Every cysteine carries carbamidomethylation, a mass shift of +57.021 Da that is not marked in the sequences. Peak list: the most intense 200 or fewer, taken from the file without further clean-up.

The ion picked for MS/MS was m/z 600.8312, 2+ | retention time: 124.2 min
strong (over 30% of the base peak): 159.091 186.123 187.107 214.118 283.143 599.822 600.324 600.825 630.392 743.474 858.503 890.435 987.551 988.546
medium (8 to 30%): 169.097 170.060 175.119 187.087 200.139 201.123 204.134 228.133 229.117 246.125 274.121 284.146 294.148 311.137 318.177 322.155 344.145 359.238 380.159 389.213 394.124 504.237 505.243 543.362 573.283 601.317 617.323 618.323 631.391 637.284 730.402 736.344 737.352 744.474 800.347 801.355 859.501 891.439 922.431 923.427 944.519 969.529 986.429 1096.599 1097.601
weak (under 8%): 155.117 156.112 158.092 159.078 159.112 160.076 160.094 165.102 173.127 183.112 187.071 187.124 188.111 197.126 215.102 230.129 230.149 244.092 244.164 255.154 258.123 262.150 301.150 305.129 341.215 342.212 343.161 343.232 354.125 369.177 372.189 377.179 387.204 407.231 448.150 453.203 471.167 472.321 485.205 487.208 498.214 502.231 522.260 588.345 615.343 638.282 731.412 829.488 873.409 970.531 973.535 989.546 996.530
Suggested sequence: NVEDLSAIALR 99%
Modified residues: none
Elemental formula: C51H89N15O18
Precursor error: -2.6 ppm
Bond coverage: 8 of 10
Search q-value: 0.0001
Protein match: L-lactate dehydrogenase (lldD, Q9HV37)
Species: Pseudomonas aeruginosa
Stretches of unproven order: N1-V2, A9-L10
Fragment assignments: y(1) +R 175.119, y(3) +AL 359.238, y(4) +I 472.321, y(5) +A 543.362, y(6) +S 630.392, y(7) +L 743.474, y(8) +D 858.503, y(9) +E 987.551, b(2) +NV 214.118, b(3) +E 343.161, y(1)-NH3 158.092, y(3)-NH3 342.212, y(9)-H2O 969.529, a(2) 186.123, int(VED) 344.145, y(6) M+1 631.391, y(7) M+1 744.474, y(8) M+1 859.501, y(9)-H2O M+1 970.531, y(9) M+1 988.546, y(9) M+2 989.546
Further peaks fit a co-eluting peptide: YFCLLDANGK [z=2] - y(2) 204.134, b(2) 311.137, y(3) 318.177, y(4) 389.213, b(3) 471.167, y(5) 504.237, y(6) 617.323, y(8) 890.435

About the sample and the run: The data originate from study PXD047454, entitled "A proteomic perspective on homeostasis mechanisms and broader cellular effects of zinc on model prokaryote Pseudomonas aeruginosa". This sample is of Pseudomonas aeruginosa PAO1 origin. The sample: material: cells; medium: M9 minimal medium; time: 16 h (mid-log phase). The peptides result from digestion with trypsin. For these measurements the instrument was Q Exactive.